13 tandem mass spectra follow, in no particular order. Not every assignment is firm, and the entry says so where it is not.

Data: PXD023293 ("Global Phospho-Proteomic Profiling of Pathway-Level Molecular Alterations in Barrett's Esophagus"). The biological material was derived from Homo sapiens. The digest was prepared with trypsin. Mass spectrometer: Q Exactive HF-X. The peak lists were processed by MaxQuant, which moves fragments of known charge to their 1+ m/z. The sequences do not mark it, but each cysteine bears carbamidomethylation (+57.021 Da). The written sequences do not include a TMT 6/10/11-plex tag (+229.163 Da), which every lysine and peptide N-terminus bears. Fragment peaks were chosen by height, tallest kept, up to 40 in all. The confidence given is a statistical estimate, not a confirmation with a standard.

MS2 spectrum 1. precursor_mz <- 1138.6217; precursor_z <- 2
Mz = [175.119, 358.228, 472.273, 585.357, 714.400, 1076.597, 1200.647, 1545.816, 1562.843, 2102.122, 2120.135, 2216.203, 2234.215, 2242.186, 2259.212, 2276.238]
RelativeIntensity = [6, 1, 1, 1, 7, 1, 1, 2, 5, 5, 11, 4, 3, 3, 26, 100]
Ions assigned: {"y1": 175.119, "y8": 1076.597, "y12": 1562.843, "b1": 358.228, "b2": 472.273, "b3": 585.357, "b4": 714.400, "b8": 1200.647, "b15": 2102.122, "y12-NH3": 1545.816, "prec": 2276.238}
Assignment: QNLEPLFEQYINNLRR
Estimated confidence: high, 90%
PTMs: only the fixed ones

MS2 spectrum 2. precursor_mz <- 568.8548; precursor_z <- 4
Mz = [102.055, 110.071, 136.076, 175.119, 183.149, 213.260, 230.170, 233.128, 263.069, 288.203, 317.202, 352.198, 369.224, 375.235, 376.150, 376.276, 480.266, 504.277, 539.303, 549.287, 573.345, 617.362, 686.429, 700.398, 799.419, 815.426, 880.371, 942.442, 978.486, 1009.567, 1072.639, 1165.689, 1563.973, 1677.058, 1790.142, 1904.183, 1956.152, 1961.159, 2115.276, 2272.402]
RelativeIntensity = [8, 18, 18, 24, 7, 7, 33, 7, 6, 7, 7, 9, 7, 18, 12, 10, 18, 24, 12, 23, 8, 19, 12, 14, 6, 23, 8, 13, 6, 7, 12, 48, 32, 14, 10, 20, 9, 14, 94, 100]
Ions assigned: {"y1": 175.119, "y3": 369.224, "b7": 1563.973, "b8": 1677.058, "b9": 1790.142, "b10": 1904.183, "y3-NH3": 352.198, "prec": 2272.402, "E immonium": 102.055, "Y immonium": 136.076, "whole tag": 230.170}
Assignment: VKEYKVEILNPPR
Estimated confidence: high, 90%
PTMs: only the fixed ones

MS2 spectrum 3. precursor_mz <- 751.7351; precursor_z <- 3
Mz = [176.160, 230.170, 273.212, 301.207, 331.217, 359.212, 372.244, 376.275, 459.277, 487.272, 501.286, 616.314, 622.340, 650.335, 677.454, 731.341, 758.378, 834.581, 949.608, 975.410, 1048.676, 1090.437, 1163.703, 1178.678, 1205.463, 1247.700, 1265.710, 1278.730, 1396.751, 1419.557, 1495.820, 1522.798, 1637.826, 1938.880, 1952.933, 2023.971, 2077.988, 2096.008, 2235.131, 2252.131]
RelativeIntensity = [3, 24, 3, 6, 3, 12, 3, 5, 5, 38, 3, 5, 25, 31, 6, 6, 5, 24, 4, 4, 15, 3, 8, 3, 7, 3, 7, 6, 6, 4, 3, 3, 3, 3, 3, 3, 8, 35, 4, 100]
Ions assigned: {"y7": 758.378, "b7": 1178.678, "b8": 1265.710, "b9": 1396.751, "b10": 1495.820, "b8-H2O": 1247.700, "whole tag": 230.170}
Assignment: NKTSTTSSMVASAEQPR
Estimated confidence: high, 90%
PTMs: only the fixed ones

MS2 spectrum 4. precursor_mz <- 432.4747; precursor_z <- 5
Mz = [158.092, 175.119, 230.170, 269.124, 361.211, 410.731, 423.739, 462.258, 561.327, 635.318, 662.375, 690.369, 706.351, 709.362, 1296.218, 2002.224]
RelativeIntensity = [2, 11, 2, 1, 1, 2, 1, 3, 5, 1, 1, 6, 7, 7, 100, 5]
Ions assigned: {"y1": 175.119, "y1-NH3": 158.092, "whole tag": 230.170}
Assignment: KKGSPAKPSEGR
Estimated confidence: low, 60%
Competing matches: none of these - low, 40%

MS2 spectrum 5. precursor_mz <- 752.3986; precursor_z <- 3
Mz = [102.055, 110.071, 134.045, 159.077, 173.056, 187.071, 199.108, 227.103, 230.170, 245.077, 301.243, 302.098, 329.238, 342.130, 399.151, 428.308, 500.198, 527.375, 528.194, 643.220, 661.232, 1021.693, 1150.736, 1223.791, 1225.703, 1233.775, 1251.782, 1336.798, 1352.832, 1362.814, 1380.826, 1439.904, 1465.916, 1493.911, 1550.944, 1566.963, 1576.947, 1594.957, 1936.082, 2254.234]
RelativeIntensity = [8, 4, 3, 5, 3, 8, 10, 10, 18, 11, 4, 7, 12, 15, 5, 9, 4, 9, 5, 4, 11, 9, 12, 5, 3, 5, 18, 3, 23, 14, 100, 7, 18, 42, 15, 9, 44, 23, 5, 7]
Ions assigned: {"y1": 134.045, "y6": 661.232, "b1": 329.238, "b2": 428.308, "b3": 527.375, "b5": 1021.693, "b6": 1150.736, "b7": 1251.782, "b8": 1380.826, "b9": 1493.911, "b10": 1594.957, "b13": 1936.082, "y2-H2O": 245.077, "y3-H2O": 302.098, "y6-H2O": 643.220, "b7-H2O": 1233.775, "b8-H2O": 1362.814, "b10-H2O": 1576.947, "a1": 301.243, "a7": 1223.791, "a8": 1352.832, "a9": 1465.916, "a10": 1566.963, "int(GE-CO)": 159.077, "int(DG)": 173.056, "int(GE)": 187.071, "int(TP)": 199.108, "int(PE)": 227.103, "int(PED)": 342.130, "int(PEDG)": 399.151, "int(PEDGE)": 528.194, "E immonium": 102.055, "H immonium": 110.071, "whole tag": 230.170}
Assignment: VVVHKETEITPEDGED
Estimated confidence: very high, 99%
PTMs: only the fixed ones

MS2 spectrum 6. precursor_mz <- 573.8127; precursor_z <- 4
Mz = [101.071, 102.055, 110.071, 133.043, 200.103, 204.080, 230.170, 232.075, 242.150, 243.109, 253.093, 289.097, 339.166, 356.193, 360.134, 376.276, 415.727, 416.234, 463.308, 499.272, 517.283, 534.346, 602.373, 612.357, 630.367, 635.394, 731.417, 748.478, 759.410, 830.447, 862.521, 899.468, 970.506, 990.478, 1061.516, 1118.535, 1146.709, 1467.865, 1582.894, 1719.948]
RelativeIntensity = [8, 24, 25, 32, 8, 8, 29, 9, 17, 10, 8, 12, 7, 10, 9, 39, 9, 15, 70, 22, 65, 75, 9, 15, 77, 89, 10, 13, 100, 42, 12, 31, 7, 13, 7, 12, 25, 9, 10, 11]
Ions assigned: {"y1": 376.276, "y2": 463.308, "y3": 534.346, "y4": 635.394, "y5": 748.478, "y6": 862.521, "b2": 416.234, "b3": 517.283, "b4": 630.367, "b5": 759.410, "b6": 830.447, "b7": 990.478, "b8": 1061.516, "b9": 1118.535, "b3-H2O": 499.272, "b4-H2O": 612.357, "a4": 602.373, "a5": 731.417, "int(AGA)": 200.103, "int(AC-CO)": 204.080, "int(AC)": 232.075, "int(LQ)": 242.150, "int(QN)": 243.109, "int(CAG)": 289.097, "int(LQN)": 356.193, "int(ACAG)": 360.134, "Q immonium": 101.071, "E immonium": 102.055, "C(cam) immonium": 133.043, "whole tag": 230.170}
Assignment: DATLEACAGALQNLTASK
Estimated confidence: very high, 99%
PTMs: only the fixed ones

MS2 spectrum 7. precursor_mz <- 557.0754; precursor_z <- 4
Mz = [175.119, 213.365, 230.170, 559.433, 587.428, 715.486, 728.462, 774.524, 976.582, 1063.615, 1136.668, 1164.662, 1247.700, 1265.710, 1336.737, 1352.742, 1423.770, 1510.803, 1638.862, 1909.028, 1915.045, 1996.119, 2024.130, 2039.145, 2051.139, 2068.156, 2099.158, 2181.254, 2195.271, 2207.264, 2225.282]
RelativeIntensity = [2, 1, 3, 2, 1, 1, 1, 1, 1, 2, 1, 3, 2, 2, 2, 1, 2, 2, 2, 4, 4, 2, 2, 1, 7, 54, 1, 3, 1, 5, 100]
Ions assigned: {"y1": 175.119, "y11": 1336.737, "y12": 1423.770, "y13": 1510.803, "y14": 1638.862, "b1": 587.428, "b2": 715.486, "b5": 976.582, "b6": 1063.615, "b7": 1164.662, "b8": 1265.710, "b9": 1352.742, "y5-NH3": 728.462, "b8-H2O": 1247.700, "a1": 559.433, "a3": 774.524, "a7": 1136.668, "prec": 2225.282, "whole tag": 230.170}
Assignment: KQSSSSTTSQGGVKR
Estimated confidence: very high, 99%
PTMs: only the fixed ones

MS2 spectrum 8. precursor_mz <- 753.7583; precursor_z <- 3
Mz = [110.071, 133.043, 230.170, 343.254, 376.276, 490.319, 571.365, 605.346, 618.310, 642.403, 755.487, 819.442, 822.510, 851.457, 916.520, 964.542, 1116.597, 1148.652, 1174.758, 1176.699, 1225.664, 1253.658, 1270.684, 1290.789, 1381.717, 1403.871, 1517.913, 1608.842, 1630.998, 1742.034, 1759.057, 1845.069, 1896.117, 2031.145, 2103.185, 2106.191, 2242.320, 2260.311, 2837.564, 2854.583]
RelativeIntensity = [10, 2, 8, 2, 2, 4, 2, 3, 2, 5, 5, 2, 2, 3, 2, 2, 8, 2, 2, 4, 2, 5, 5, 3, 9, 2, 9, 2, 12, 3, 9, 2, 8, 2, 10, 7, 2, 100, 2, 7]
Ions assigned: {"y8": 1148.652, "b1": 343.254, "b6": 851.457, "b7": 964.542, "H immonium": 110.071, "whole tag": 230.170}
Assignment: LHGQEGLFPGNYVEKI
Estimated confidence: high, 90%
PTMs: only the fixed ones

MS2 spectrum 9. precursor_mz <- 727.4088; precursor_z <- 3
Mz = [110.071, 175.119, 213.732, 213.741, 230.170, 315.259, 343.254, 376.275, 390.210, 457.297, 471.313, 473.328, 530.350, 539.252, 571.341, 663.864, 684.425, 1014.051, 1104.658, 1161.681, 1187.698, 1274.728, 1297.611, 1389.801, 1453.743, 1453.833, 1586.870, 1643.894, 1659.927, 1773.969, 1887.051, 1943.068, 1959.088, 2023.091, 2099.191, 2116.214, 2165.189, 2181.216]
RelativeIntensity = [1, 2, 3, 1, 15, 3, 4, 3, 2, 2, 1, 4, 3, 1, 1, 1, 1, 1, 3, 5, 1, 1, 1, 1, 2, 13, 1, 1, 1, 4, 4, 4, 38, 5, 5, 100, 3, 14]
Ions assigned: {"y1": 376.275, "y2": 473.328, "y3": 530.350, "y6": 1104.658, "b1": 343.254, "b2": 457.297, "b4": 571.341, "b5": 684.425, "y7-CH4SO": 1187.698, "y8-CH4SO": 1274.728, "y13-CH4SO": 1659.927, "y14-CH4SO": 1773.969, "b12-CH4SO": 1586.870, "b13-CH4SO": 1643.894, "a1": 315.259, "whole tag": 230.170}
Assignment: LNGGLGTSM(ox)GCKGPK
Estimated confidence: high, 90%
PTMs: oxidation on M9

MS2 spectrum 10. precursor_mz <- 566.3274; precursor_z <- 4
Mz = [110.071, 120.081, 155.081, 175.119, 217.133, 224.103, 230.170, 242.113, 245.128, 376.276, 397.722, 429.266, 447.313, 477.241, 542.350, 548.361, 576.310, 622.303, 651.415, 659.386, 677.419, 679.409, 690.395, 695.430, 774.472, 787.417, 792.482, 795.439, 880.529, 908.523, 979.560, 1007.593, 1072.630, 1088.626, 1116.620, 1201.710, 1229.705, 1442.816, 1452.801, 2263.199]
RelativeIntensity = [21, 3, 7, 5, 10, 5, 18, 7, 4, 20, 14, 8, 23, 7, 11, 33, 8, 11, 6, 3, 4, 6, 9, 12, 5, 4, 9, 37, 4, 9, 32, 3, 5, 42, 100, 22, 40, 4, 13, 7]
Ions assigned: {"y1": 376.276, "y2": 447.313, "y3": 548.361, "y4": 695.430, "y5": 792.482, "b3": 622.303, "b4": 979.560, "b5": 1116.620, "b6": 1229.705, "y4-H2O": 677.419, "y5-H2O": 774.472, "b9-H2O": 1452.801, "a5": 1088.626, "a6": 1201.710, "int(PG)": 155.081, "int(PF-CO)": 217.133, "int(PGS-H2O)": 224.103, "int(PGS)": 242.113, "int(PF)": 245.128, "H immonium": 110.071, "F immonium": 120.081, "whole tag": 230.170}
Assignment: YNDKHIPGSPFTAK
Estimated confidence: very high, 99%
PTMs: only the fixed ones

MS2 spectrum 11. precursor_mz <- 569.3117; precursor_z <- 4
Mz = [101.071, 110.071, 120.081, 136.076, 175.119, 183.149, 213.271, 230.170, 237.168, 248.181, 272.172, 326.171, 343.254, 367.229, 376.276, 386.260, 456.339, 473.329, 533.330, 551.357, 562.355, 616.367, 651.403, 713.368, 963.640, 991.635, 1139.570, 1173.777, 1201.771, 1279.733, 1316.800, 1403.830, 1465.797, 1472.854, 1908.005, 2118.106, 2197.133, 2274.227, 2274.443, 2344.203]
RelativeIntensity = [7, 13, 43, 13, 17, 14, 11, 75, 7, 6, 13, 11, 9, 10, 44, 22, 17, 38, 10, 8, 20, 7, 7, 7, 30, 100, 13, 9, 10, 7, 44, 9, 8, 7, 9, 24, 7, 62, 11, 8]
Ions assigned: {"y1": 175.119, "y8": 1279.733, "y10": 1465.797, "y14": 1908.005, "b1": 367.229, "prec": 2274.227, "H immonium": 110.071, "Y immonium": 136.076, "whole tag": 230.170}
Assignment: HIAEEADRKYEEVAR
Estimated confidence: high, 90%
PTMs: only the fixed ones

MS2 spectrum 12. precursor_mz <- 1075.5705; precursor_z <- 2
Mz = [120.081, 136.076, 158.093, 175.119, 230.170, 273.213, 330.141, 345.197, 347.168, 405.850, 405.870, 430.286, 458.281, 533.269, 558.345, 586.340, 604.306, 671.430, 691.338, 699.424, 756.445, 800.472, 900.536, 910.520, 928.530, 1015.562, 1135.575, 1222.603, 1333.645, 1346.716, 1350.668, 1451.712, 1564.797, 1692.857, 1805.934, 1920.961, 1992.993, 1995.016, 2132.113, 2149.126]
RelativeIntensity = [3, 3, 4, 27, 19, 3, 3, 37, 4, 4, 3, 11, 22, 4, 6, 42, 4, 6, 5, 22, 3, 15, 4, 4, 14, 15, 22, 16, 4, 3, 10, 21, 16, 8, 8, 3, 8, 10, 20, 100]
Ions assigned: {"y1": 175.119, "y11": 1451.712, "y12": 1564.797, "y13": 1692.857, "b2": 458.281, "b3": 586.340, "b4": 699.424, "y1-NH3": 158.093, "y9-NH3": 1222.603, "a2": 430.286, "a3": 558.345, "a4": 671.430, "F immonium": 120.081, "Y immonium": 136.076, "whole tag": 230.170}
Assignment: EVQLPDRGWFVYQQR
Estimated confidence: high, 90%
PTMs: only the fixed ones

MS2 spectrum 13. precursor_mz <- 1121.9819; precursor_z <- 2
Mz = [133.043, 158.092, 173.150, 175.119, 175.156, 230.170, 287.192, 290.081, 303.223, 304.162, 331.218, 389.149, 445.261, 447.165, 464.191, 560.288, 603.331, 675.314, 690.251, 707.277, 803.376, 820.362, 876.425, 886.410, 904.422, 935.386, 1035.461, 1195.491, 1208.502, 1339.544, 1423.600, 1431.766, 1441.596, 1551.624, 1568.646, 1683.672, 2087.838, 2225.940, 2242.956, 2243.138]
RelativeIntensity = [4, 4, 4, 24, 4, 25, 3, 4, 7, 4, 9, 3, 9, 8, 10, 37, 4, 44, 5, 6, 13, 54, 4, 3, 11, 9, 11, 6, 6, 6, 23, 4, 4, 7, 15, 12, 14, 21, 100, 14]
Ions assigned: {"y1": 175.119, "y2": 304.162, "y3": 464.191, "y5": 707.277, "y6": 820.362, "y7": 935.386, "y9": 1208.502, "y10": 1339.544, "y12": 1568.646, "y13": 1683.672, "b1": 331.218, "b2": 445.261, "b3": 560.288, "b4": 675.314, "b5": 803.376, "b6": 904.422, "b7": 1035.461, "b8": 1195.491, "b10": 1423.600, "y1-NH3": 158.092, "y3-NH3": 447.165, "y5-NH3": 690.251, "y12-NH3": 1551.624, "b6-H2O": 886.410, "a1": 303.223, "a6": 876.425, "prec": 2242.956, "int(EC)": 290.081, "int(CLD)": 389.149, "C(cam) immonium": 133.043, "whole tag": 230.170}
Assignment: TNDDQTMCLDINECER
Estimated confidence: very high, 99%
PTMs: only the fixed ones